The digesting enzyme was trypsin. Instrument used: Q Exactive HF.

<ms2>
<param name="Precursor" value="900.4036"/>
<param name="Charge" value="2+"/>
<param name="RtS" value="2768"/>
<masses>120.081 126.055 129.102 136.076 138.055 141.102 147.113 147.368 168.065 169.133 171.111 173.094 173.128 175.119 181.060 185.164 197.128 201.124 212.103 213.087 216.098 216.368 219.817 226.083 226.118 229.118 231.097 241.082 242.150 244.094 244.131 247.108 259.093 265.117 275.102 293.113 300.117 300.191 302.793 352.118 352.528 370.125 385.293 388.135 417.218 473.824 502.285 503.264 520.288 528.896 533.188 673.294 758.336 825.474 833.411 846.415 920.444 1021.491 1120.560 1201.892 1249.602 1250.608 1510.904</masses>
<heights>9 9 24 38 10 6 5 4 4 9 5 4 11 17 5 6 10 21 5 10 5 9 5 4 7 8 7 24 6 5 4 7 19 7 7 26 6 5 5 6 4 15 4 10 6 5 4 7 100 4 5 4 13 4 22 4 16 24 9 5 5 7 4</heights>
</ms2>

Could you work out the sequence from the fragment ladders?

Neutral precursor mass: 1798.793 Da, from m/z 900.4036 at charge 2+.

The y ladder begins at 19.018 (water plus a proton) and is read from the C-terminus:
y1 175.119: +156.101 = R
y 520.288: +345.169 = a gap, not read here
y 833.411: +313.123 = a gap, not read here
y 920.444: +87.033 = S
y 1021.491: +101.047 = T
y 1120.560: +99.069 = V
y 1249.602: +129.042 = E
MH+ - last y ion: 550.20 = a gap, not read here

Starting from a proton (1.007), the b series reads from the N-terminus:
b2 259.093: +258.086 = perhaps E + E
b3 388.135: +129.042 = E

From b 388.135, y 1249.602 and the neutral mass: 163.07 = Y

These steps get as far as <258.086>EYEVTS<313.123><345.169>R, leaving the gaps open.

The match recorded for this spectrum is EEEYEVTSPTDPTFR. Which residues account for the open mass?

258.086 = EE (calculated 258.085)
313.123 = PTD (calculated 313.127)
345.169 = PTF (calculated 345.169)
Whole peptide: calculated 1798.790 Da, measured 1798.793.

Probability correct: 0.99
Ion assignments: 120.081 Imm-F; 136.076 Imm-Y; 173.128 internal VT-CO; 175.119 y1; 201.124 internal VT; 213.087 internal DP; 229.118 internal EV; 231.097 a2; 241.082 b2-H2O; 259.093 b2; 265.117 internal EY-CO; 275.102 internal EY-H2O; 293.113 internal EY; 370.125 b3-H2O; 388.135 b3; 503.264 y4-NH3; 520.288 y4; 533.188 b4-H2O; 833.411 y7; 920.444 y8; 1021.491 y9; 1120.560 y10; 1249.602 y11; 1250.608 y11 M+1